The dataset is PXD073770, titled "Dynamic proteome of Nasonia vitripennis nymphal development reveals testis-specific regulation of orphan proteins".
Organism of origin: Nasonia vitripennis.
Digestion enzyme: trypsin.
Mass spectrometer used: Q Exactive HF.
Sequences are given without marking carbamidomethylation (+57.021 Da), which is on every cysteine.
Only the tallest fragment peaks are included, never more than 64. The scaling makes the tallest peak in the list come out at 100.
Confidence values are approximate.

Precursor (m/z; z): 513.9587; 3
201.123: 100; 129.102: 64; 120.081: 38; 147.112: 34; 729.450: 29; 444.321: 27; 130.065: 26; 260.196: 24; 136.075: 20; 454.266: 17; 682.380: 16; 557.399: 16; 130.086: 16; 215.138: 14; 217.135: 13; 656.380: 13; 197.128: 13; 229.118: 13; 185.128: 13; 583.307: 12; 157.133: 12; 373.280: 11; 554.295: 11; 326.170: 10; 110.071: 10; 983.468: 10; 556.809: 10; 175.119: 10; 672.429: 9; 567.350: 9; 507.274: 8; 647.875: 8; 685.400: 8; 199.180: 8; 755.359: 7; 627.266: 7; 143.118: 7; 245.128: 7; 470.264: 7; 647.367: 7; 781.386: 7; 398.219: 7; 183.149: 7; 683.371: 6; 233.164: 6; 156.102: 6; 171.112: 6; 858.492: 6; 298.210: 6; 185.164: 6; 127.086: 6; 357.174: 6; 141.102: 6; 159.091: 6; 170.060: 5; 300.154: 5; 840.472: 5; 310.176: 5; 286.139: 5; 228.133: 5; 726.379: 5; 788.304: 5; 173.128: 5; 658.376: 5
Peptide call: DIKPLDEGDIALLK, 99%
Error: -0.8 ppm; Explained intensity: 58%; Bond coverage: 11 of 13; Source protein: 26S proteasome regulatory subunit 7 (100113655, A0A7M7G840); Protein's organism: Nasonia vitripennis; Measured neutral mass: 1538.854 Da
Ions assigned: 147.112 = y1, 260.196 = y2, 373.280 = y3, 444.321 = y4, 557.399 = y5, 672.429 = y6, 729.450 = y7, 858.492 = y8, 656.380 = y12++, 229.118 = b2, 454.266 = b4, 567.350 = b5, 682.380 = b6, 983.468 = b9, 129.102 = y1-H2O, 130.086 = y1-NH3, 647.367 = y12-H2O++, 201.123 = a2, 157.133 = int(IA-CO), 185.128 = int(IA), 286.139 = int(GDI), 298.210 = int(IAL), 300.154 = int(DIA), 326.170 = int(PLD), 357.174 = int(GDIA), 627.266 = int(PLDEGD)